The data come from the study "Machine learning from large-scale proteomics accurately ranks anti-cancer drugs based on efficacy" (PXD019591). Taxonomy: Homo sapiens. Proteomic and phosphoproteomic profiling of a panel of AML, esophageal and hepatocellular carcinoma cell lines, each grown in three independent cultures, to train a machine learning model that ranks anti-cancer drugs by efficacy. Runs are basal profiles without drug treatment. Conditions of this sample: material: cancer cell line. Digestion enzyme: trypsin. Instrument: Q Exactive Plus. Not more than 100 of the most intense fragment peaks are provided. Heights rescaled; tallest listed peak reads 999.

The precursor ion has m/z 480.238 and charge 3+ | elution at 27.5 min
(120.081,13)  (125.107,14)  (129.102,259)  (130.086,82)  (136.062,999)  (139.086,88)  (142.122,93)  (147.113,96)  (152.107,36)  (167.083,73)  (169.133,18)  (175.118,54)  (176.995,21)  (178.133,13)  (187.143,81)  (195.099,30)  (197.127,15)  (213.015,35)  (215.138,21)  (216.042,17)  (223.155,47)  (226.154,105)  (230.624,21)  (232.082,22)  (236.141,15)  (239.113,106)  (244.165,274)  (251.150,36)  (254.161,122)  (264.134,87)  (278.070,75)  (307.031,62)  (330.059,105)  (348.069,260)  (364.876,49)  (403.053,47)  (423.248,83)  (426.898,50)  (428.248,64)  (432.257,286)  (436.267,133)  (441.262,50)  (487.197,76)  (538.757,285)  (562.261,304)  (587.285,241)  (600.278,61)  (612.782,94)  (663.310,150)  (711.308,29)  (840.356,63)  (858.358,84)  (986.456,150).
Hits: {"LTTHKEELY(ph)PK": 0.99}
PTMs: phosphorylation on Y9; Elemental formula: C62H100N15O22P; Calculated mass: 1437.6905 Da; Matched intensity: 34%; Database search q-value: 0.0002
Fragment ions:
* 147.113 = y1+
* 244.165 = y2+
* 487.197 = y3+
* 600.278 = y4+
* 858.358 = y6+
* 986.456 = y7+
* 562.261 = y8++
* 612.782 = y9++
* 663.310 = y10++
* 215.138 = b2+
* 129.102 = y1-H2O+
* 130.086 = y1-NH3+
* 226.154 = y2-H2O+
* 711.308 = y5-H2O+
* 840.356 = y6-H2O+
* 197.127 = b2-H2O+
* 187.143 = a2+
* 216.042 = Y(ph) immonium